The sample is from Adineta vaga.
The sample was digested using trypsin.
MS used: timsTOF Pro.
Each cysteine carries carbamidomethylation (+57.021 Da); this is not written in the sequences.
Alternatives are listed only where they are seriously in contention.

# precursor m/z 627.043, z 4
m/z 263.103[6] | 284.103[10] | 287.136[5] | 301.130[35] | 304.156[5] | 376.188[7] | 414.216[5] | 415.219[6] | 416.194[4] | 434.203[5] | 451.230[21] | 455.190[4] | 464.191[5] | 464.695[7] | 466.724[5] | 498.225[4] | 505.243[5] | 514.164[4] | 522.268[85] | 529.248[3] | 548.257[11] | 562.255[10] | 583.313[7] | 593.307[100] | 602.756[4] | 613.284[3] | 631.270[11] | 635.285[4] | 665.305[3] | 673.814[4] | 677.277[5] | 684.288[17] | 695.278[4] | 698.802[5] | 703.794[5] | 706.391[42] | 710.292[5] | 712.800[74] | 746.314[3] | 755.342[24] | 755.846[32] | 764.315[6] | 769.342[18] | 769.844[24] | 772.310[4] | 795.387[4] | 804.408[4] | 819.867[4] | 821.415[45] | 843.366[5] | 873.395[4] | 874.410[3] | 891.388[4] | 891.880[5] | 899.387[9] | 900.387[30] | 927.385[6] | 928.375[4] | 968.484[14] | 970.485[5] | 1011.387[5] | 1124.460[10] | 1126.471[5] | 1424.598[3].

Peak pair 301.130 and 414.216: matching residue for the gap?
A residue mass of 113.084, that of leucine or isoleucine (L/I), matches the observed gap of 113.086.

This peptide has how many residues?
Residues: 21.

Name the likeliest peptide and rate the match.
YHIDCTHPVEDGIFDLAAFER
Match probability: 99%
Other candidates: none

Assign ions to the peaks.
451.23: y3, 522.27: y4, 593.31: y5, 706.39: y6, 821.42: y7, 968.48: y8, 301.13: b2, 414.22: b3, 529.25: b4, 927.39: b7, 464.19: b7^2+, 562.26: b9^2+, 684.29: b11^2+, 1424.60: b12, 712.80: b12^2+, 769.34: b13^2+, 900.39: b15^2+, 287.14: y2-NH3, 434.20: y3-NH3, 505.24: y4-NH3, 772.31: b6-H2O, 455.19: b7-H2O^2+, 703.79: b12-H2O^2+, 891.39: b15-H2O^2+, 899.39: a7, 263.10: internal FD, 376.19: internal IFD, 769.84: b13^2+ 13C

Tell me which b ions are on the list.
b2, b3, b4, b7, b9, b11, b12, b13 and b15.

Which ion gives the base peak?
mz=593.307; ion=y5; description=the last 5 residues (AAFER), charge 1+

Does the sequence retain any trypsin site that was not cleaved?
Missed sites: 0.

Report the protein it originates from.
Large ribosomal subunit protein eL22 (XAT740_LOCUS39844, A0A815TR77, Adineta ricciae), residues 109 to 129.